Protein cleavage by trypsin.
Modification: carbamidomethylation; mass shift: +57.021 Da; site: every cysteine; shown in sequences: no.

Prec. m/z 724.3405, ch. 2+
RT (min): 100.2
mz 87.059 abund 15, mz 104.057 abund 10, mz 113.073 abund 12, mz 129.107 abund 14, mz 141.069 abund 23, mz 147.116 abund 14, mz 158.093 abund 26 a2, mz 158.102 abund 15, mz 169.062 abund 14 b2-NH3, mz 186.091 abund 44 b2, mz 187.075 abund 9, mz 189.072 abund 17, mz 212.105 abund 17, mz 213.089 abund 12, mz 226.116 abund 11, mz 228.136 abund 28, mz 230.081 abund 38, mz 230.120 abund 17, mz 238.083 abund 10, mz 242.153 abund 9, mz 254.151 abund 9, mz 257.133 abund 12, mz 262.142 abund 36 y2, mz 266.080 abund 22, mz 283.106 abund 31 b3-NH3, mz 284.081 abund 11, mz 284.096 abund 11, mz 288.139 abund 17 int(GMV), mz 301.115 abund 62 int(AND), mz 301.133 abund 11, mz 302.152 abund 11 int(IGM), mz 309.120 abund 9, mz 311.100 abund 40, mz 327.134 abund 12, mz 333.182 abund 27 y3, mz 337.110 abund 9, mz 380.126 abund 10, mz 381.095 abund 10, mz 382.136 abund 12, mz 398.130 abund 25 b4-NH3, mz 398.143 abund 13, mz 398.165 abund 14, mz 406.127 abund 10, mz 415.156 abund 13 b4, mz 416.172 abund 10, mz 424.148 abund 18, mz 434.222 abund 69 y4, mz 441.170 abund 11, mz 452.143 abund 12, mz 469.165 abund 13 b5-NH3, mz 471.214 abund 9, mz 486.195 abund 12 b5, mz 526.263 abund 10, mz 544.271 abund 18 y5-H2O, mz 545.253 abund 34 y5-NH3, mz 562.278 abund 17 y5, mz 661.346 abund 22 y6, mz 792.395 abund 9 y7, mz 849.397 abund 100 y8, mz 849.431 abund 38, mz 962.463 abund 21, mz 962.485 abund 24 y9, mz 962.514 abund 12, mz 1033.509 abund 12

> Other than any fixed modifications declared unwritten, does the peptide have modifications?
No modifications to list.

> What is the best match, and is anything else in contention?
NANDAIGMVQTADK
Conf.: high, 98%

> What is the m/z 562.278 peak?
mz=562.278; ion=y5; description=the last 5 residues (QTADK), charge 1+

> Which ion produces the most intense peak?
The m/z 849.397 peak is y8, meaning the last 8 residues (GMVQTADK), charge 1+.